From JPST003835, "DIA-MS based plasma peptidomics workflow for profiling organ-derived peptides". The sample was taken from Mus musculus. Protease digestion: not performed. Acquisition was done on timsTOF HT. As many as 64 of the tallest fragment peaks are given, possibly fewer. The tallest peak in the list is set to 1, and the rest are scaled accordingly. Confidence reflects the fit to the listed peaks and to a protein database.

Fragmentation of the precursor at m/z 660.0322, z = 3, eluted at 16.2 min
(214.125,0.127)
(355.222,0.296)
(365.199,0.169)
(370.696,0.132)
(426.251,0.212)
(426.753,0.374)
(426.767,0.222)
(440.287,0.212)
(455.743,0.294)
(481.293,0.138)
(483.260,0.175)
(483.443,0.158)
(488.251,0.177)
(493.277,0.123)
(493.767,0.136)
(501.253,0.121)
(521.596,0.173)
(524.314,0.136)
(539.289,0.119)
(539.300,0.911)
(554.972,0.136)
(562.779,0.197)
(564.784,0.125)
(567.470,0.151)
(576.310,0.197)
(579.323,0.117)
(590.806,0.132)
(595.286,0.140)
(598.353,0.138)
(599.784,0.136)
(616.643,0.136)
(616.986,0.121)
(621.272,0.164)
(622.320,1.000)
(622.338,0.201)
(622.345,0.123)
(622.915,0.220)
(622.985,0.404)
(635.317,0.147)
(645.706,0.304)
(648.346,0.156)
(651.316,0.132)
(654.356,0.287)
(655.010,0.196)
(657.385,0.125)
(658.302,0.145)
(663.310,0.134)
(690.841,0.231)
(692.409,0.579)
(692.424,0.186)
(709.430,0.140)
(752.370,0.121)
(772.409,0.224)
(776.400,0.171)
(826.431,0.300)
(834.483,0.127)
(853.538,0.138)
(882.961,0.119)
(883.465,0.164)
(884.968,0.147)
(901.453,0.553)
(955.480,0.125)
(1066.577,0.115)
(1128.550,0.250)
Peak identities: {"355.222": "y6++", "826.431": "y16++", "635.317": "b13++", "692.424": "y6-NH3", "834.483": "y8-NH3", "524.314": "b5-NH3", "883.465": "b9-H2O", "590.806": "b12-H2O++", "654.356": "parent-NH3+++"}
Proposed peptide: GRILTGSSEPEAAPAPRRL - 0.60
Observed mass: 1977.075 Da